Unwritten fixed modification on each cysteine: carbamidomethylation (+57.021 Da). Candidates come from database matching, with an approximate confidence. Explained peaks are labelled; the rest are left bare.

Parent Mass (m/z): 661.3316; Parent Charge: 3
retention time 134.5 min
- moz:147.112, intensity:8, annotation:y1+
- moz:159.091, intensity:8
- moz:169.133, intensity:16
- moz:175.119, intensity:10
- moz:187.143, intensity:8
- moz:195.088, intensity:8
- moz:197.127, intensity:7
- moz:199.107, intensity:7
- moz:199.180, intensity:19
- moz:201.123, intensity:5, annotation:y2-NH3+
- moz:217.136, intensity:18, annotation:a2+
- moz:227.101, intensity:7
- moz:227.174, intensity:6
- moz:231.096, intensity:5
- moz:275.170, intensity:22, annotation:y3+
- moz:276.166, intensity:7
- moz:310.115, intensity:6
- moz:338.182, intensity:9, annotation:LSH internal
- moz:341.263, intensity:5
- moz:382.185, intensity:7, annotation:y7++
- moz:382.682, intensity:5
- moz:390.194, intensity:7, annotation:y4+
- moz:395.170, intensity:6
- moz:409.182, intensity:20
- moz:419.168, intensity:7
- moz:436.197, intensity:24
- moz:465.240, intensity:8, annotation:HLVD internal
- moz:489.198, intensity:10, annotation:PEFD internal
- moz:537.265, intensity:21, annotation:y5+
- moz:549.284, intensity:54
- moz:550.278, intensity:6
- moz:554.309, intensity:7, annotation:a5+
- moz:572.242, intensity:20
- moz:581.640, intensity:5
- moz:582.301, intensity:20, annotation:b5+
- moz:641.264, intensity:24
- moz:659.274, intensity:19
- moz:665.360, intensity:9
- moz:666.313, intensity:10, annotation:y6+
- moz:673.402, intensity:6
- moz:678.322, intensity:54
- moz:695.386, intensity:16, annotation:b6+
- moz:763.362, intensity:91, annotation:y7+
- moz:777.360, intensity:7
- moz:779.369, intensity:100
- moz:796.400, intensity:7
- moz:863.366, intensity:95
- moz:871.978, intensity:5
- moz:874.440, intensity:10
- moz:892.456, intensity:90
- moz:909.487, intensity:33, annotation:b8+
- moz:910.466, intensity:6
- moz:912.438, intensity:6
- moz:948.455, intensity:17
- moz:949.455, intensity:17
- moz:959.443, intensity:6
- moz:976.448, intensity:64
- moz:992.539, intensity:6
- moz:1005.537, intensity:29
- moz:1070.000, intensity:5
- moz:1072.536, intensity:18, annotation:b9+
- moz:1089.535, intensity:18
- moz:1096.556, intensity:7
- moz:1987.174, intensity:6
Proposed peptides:
1) IMLSHLVDYFPEFDGAK, very high
Formula: C93H136N20O26S | Matched intensity: 26% | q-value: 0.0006 | Source protein: Guanine nucleotide-binding protein subunit alpha (MEDL_28336, A0A8S3S5V7) | Residues the ladder does not order: I1-H5, V7-D8, G15-A16
Probable second peptide in the scan: HGDVYSFGIILTELCTR [z=3] - y1+ 175.119, b2+ 195.088, y2+ 276.166, b3+ 310.115, b4+ 409.182, y3+ 436.197, y4+ 549.284, b5+ 572.242, b6+ 659.274, y5+ 678.322, y6+ 779.369, b8+ 863.366, y7+ 892.456, b9+ 976.448, y8+ 1005.537, b10+ 1089.535

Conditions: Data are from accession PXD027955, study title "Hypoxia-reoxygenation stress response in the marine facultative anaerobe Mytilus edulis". The sample material stems from Mytilus edulis. Sample details: material: digestive gland mitochondria; extract: phosphoprotein enrichment; treatment: hypoxia-reoxygenation (10 min anoxia, 15 min reoxygenation). The digestion used trypsin. Which instrument? Q Exactive.